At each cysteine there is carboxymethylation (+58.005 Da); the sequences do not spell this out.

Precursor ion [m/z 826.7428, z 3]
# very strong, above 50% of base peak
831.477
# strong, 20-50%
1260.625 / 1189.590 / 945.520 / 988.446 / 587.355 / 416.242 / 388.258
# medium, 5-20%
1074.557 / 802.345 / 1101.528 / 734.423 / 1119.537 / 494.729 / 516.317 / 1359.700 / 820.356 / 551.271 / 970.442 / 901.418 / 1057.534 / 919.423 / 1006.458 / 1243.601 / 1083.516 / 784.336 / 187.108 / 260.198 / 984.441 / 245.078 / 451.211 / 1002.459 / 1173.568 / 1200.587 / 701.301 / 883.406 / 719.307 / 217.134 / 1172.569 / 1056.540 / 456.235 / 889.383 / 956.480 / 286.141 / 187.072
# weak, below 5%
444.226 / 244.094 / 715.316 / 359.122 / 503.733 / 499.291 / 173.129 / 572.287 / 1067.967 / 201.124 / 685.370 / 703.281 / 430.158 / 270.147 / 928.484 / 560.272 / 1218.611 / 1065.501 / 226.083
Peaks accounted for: int. TV-CO 173.129, int. AD 187.072, b2 187.108, int. TV 201.124, int. EN-H2O 226.083, int. EN 244.094, int. DE 245.078, y2 260.198, int. VAD 286.141, int. DEN 359.122, y4 388.258, y8^2+ 416.242, int. ADEN 430.158, int. PFAQ 444.226, y5-NH3 499.291, y5 516.317, int. PFAQGA 572.287, y6 587.355, b8-H2O 701.301, b8 719.307, y7 734.423, b9-H2O 802.345, b9 820.356, y8 831.477, b10-H2O 901.418, b10 919.423, y9 945.520, b11-H2O 988.446, b11 1006.458, y10-NH3 1057.534, y10 1074.557, b12-H2O 1101.528, b12 1119.537, y11-NH3 1172.569, y11-NH3 isotope 1173.568, y11 1189.590, b13 1218.611, y12-NH3 1243.601, y12 1260.625, y13 1359.700
Top candidate: VSN(deam)GAGTMTVSLVADENPFAQGALK [probable]
PTMs: deamidation on N3 | Calculated mass: 2477.2108 Da | Precursor error: -1.7 ppm | Explained intensity: 79% | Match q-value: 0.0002 | Order not fixed by the main ion series: V1-S2, N3-M8, G22-A23, L24-K25

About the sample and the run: Species: Sus scrofa. Enzymatic digestion was performed using trypsin. Acquisition instrument: Orbitrap Fusion.